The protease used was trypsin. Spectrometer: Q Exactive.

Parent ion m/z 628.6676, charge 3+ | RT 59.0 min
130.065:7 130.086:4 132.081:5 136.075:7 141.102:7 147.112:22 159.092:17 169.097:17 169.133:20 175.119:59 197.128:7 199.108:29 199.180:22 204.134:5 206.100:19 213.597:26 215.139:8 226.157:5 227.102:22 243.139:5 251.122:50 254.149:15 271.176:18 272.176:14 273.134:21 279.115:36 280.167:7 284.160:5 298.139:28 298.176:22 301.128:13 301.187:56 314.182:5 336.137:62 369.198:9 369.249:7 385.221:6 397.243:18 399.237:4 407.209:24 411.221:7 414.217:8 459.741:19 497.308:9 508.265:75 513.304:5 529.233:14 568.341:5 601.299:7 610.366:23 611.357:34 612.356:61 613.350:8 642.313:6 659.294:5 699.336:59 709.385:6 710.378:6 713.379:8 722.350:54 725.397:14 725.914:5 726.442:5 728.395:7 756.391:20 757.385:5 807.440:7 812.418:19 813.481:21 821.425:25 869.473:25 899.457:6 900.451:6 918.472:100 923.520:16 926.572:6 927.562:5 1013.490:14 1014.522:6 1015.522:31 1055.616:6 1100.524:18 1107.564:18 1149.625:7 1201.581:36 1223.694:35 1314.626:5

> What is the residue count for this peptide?
Length: 18 residues.

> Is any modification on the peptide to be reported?
No, nothing to report.

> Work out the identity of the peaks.
- 147.112: y1 +K
- 204.134: y2 +G
- 301.187: y3 +P
- 497.308: y5 +PV
- 726.442: y7 +TK
- 813.481: y8 +S
- 926.572: y9 +I
- 1055.616: y10 +E
- 1223.694: y12 +PA
- 612.356: y12++
- 725.397: y14++ +PE
- 279.115: b2 +MF
- 336.137: b3 +G
- 130.086: y1-NH3
- 284.160: y3-NH3
- 251.122: a2
- 254.149: int. GVP
- 298.139: int. EPA
- 411.221: int. PAEI

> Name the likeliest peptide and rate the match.
1. MFGVPEPAEISTKPVPGK (confidence 99%)

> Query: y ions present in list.
y1, y2, y3, y5, y7, y8, y9, y10, y12 and y14.

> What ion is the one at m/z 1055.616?
The signal at m/z 1055.616 is annotated y10: the last 10 residues (EISTKPVPGK), charge 1+.

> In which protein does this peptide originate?
Hydroxylamine reductase (DPMN_015673, A0A9D4S3U6), residues 305 to 322.